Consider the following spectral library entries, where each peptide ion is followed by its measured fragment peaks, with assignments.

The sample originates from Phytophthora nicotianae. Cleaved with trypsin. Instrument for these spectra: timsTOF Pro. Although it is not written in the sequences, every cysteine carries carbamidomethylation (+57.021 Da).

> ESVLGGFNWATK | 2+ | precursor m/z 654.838
270.152 [1], 298.143 [8] b3-H2O, 316.155 [5] b3, 319.197 [2] y3, 383.230 [2]
401.240 [2] a4, 411.228 [3] b4-H2O, 429.237 [2] b4, 468.247 [2] b5-H2O, 486.253 [2] b5
505.280 [4] y4, 525.268 [2] b6-H2O, 534.254 [1], 559.236 [1], 562.242 [1]
588.261 [2], 619.328 [6] y5, 630.299 [1], 633.288 [2], 658.302 [1]
675.331 [1], 721.349 [1], 766.389 [7] y6, 806.389 [2] y7-NH3, 823.416 [23] y7
829.412 [1], 862.417 [2] y8-H2O, 880.436 [100] y8, 947.466 [1], 972.462 [1] b9-H2O
976.508 [2], 993.521 [53] y9, 1092.588 [10] y10, 1179.625 [1] y11, 1227.640 [2]
1273.625 [2], 1290.628 [3], 1308.664 [7] precursor, 1759.296 [1]
Match probability: 0.99

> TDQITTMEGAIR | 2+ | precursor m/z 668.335
340.150 [2], 345.141 [13] b3, 349.137 [2], 358.173 [1], 409.212 [1]
413.213 [3], 416.264 [9] y4, 430.228 [3] a4, 438.271 [2], 458.228 [6] b4
474.683 [1], 481.216 [2], 496.263 [2] y9^2+, 516.257 [1], 529.234 [1]
541.261 [3] b5-H2O, 542.257 [1], 545.306 [9] y5, 559.283 [6] b5, 560.295 [2] y10^2+
569.340 [1], 600.620 [2], 609.299 [1] y11-NH3^2+, 614.298 [2], 619.624 [2]
624.297 [3], 637.313 [1], 641.317 [1], 643.323 [2], 650.796 [2]
655.302 [2], 659.332 [3] precursor-H2O^2+, 666.360 [2], 676.348 [17] y6, 685.933 [1]
729.345 [2], 737.025 [1], 756.337 [1], 765.433 [1], 777.398 [29] y7
780.401 [2], 791.360 [2] b7, 798.588 [1], 842.402 [2], 860.429 [2] y8-H2O
878.443 [100] y8, 893.380 [2], 980.472 [4], 991.530 [23] y9, 1030.481 [2]
1084.543 [2], 1093.515 [10], 1101.568 [9] y10-H2O, 1102.591 [5], 1110.559 [8]
1119.613 [6], 1120.596 [1], 1235.618 [3], 1249.599 [5], 1318.611 [7]
1322.602 [2], 1335.659 [13] precursor, 1337.656 [13], 1757.702 [2]
Match probability: 0.99

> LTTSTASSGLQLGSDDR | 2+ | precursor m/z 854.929
298.178 [1] b3-H2O, 385.209 [1] b4-H2O, 441.260 [1], 468.249 [1], 486.256 [1] b5-H2O
492.210 [2] y4, 521.281 [1], 539.286 [3], 549.232 [7] y5, 557.295 [3] b6-H2O
575.310 [3] b6, 626.313 [3], 662.316 [8] y6, 695.339 [2], 713.348 [2]
731.354 [2] b8-H2O, 749.372 [3] b8, 788.379 [2] b9-H2O, 790.376 [9] y7, 798.397 [1] y16^2+
806.389 [2] b9, 809.344 [1], 901.473 [2] b10-H2O, 903.456 [2] y8, 919.475 [5] b10
960.479 [9] y9, 1029.526 [1] b11-H2O, 1047.511 [11] y10, 1134.548 [12] y11, 1160.619 [4] b12
1205.577 [9] y12, 1306.640 [5] y13, 1375.664 [1] y14-H2O, 1393.671 [3] y14, 1476.703 [2] y15-H2O
1494.719 [9] y15, 1646.803 [1], 1672.824 [14], 1690.828 [17], 1708.840 [100] precursor
1713.254 [2]
Match probability: 0.99

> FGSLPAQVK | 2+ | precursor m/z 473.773
260.198 [2], 271.678 [1], 274.118 [3] b3-H2O, 292.131 [4] b3, 297.154 [5]
312.125 [2], 342.176 [1], 344.682 [1], 357.241 [3], 359.209 [5]
368.227 [3], 371.692 [1], 374.232 [4], 377.225 [3], 382.227 [1]
387.199 [2], 391.740 [2], 396.226 [7] int(PAQV), 398.240 [1], 405.215 [1] b4
409.682 [2], 410.244 [1] int(LPAQ), 421.156 [2], 436.287 [1], 445.281 [8] y4
465.774 [2], 481.268 [1], 484.271 [1], 506.240 [3], 524.313 [1]
540.273 [1], 542.333 [100] y5, 544.701 [1], 554.295 [2], 573.357 [1]
590.338 [1], 649.254 [2], 654.366 [3], 655.418 [11] y6, 719.348 [1]
721.363 [1], 742.451 [50] y7, 762.376 [3], 764.417 [2], 781.470 [8]
799.466 [82] y8, 806.362 [4], 809.464 [2], 860.378 [1], 928.512 [4]
947.470 [10], 1085.260 [1], 1157.668 [1]
Match probability: 0.99